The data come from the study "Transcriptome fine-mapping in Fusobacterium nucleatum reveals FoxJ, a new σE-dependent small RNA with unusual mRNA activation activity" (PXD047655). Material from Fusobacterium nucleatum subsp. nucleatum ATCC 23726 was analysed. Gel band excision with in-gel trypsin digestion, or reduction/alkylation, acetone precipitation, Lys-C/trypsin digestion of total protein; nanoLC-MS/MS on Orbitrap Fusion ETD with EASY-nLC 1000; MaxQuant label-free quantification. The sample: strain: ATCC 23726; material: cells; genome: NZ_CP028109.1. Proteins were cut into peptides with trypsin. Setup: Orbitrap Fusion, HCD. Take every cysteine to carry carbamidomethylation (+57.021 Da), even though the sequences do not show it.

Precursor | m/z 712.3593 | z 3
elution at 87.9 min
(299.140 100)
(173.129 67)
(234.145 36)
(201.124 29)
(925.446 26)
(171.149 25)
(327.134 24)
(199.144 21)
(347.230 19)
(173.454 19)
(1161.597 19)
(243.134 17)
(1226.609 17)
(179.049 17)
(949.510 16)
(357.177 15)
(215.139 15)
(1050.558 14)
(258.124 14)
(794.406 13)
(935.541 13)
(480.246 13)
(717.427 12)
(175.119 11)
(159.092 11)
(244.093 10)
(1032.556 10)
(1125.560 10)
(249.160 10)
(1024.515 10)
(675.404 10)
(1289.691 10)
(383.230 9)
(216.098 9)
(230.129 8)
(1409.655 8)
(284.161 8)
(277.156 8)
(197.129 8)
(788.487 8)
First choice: YYLENYKEEDINTLISK, probability 0.99
Formula: C97H147N21O33 | Calculated mass: 2134.0470 Da | Precursor error: +4.2 ppm | Backbone bonds with an ion: 8 of 16 | Source protein: Tetratricopeptide repeat protein (HMPREF0397_1322, D5RDN7) | Position in protein: 514-530 | Protein's organism: Fusobacterium nucleatum | Measured neutral mass: 2134.056 Da
Peak annotations:
234.145: y2
347.230: y3
675.404: y6
788.487: y7
1032.556: y9
1161.597: y10
1289.691: y11
327.134: b2
299.140: a2
357.177: int(LEN)